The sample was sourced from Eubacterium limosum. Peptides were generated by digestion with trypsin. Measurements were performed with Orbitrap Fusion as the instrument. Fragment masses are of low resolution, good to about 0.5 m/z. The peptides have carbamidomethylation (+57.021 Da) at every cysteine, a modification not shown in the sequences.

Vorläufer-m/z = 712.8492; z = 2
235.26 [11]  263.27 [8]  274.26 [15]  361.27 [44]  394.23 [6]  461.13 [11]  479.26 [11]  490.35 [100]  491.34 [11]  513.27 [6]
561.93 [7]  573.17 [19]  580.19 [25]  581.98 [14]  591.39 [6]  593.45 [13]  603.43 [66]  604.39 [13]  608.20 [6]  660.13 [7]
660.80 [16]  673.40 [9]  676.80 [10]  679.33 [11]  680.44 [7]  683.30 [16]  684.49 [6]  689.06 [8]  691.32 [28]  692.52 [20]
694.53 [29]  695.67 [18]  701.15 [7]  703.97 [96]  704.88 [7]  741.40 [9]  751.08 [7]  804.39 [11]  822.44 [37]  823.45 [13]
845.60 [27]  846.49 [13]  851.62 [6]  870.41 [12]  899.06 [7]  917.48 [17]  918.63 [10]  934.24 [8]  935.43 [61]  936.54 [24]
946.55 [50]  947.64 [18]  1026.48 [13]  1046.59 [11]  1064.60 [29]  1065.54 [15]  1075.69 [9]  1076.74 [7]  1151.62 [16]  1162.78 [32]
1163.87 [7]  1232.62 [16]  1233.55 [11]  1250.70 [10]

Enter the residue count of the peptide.
Residue count: 12.

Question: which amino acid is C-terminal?
Arginine, R.

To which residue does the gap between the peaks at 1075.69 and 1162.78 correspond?
The step is 87.09; serine (S) has residue mass 87.03 and matches it.

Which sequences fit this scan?
DFSETEIIESVR (prob. 99%)

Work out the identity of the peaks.
235.26 is a2, 263.27 is b2, 274.26 is y2, 361.27 is y3, 479.26 is b4, 490.35 is y4, 491.34 is y4 13C, 580.19 is b5, 581.98 is y10++, 603.43 is y5, 604.39 is y5 13C, 691.32 is b6-H2O, 703.97 is parent-H2O++, 804.39 is b7-H2O, 822.44 is b7, 823.45 is b7 13C, 845.60 is y7, 846.49 is y7 13C, 917.48 is b8-H2O, 918.63 is b8-H2O 13C, 935.43 is b8, 936.54 is b8 13C, 946.55 is y8, 947.64 is y8 13C, 1046.59 is b9-H2O, 1064.60 is b9, 1065.54 is b9 13C, 1075.69 is y9, 1076.74 is y9 13C, 1151.62 is b10, 1162.78 is y10, 1163.87 is y10 13C, 1232.62 is b11-H2O, 1233.55 is b11-H2O 13C, 1250.70 is b11

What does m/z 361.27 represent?
Ion y3 is the peak at m/z 361.27: the last 3 residues (SVR), charge 1+.

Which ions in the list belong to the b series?
b2, b4, b5, b7, b8, b9, b10 and b11.

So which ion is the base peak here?
Ion y4 is the peak at m/z 490.35: the last 4 residues (ESVR), charge 1+.